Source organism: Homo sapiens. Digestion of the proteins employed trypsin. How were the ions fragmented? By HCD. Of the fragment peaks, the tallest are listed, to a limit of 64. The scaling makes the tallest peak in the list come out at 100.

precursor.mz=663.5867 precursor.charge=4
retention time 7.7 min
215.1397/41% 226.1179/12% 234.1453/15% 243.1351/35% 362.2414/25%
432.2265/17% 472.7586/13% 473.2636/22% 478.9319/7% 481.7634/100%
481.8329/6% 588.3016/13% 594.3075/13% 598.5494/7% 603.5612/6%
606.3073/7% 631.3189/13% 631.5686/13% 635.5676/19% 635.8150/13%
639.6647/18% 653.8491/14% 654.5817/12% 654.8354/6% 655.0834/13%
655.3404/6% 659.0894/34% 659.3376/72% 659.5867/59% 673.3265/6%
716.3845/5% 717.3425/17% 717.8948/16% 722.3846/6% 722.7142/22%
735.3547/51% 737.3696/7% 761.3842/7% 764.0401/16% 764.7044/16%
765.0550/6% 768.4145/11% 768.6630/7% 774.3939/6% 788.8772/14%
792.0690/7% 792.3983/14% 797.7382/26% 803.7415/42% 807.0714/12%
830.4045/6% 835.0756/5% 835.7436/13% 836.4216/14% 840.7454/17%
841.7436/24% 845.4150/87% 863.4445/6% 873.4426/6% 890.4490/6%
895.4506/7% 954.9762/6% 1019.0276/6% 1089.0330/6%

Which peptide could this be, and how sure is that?
IEEDKKETEDKKTDVKEEDKSK
Conf.: 0.99

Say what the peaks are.
215.1397: a2
234.1453: y2
243.1351: b2
362.2414: y3
432.2265: y7^2
472.7586: y8-H2O^2
478.9319: y12^3
481.7634: y8^2
588.3016: y5-H2O
606.3073: y5
639.6647: b16^3
653.8491: y11^2
659.0894: parent-H2O^4
659.3376: parent-NH3^4
659.5867: parent-NH3^4 13C
673.3265: b11^2
717.3425: y6-H2O
717.8948: y12^2
722.3846: y18^3
735.3547: y6
737.3696: b12^2
764.0401: b19^3
803.7415: y20^3
835.7436: b21^3
836.4216: b14-H2O^2
845.4150: b14^2
863.4445: y7
890.4490: y15^2
954.9762: y16^2
1019.0276: y17^2

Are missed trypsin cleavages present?
Yes, 6: after K5, K6, K11, K12, K16 and K20.